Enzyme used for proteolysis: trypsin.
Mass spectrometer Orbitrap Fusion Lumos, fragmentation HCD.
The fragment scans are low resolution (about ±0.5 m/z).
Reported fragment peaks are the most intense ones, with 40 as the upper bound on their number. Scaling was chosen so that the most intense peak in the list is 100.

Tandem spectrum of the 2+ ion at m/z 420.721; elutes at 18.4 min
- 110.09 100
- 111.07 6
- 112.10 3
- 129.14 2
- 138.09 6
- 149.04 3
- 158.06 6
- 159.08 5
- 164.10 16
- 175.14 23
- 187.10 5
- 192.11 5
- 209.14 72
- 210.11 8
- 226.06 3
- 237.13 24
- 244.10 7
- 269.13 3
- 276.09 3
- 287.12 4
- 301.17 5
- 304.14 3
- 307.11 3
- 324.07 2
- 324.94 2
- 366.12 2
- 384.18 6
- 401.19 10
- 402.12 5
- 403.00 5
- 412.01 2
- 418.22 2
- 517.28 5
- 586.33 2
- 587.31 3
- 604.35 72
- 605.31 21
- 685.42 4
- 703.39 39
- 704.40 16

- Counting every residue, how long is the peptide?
  7 amino acid residues.

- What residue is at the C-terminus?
  Arginine, i.e. R.

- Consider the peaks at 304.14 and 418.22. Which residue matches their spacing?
  The observed gap, 114.08, agrees with the residue mass of asparagine (N), 114.04.

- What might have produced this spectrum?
  #1 HVSVNER | 99%

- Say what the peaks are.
  158.06 is y1-NH3; 175.14 is y1; 209.14 is a2; 237.13 is b2; 287.12 is y2-NH3; 304.14 is y2; 401.19 is y3-NH3; 418.22 is y3; 517.28 is y4; 586.33 is y5-H2O; 587.31 is y5-NH3; 604.35 is y5; 605.31 is y5 isotope; 685.42 is y6-H2O; 703.39 is y6; 704.40 is y6 isotope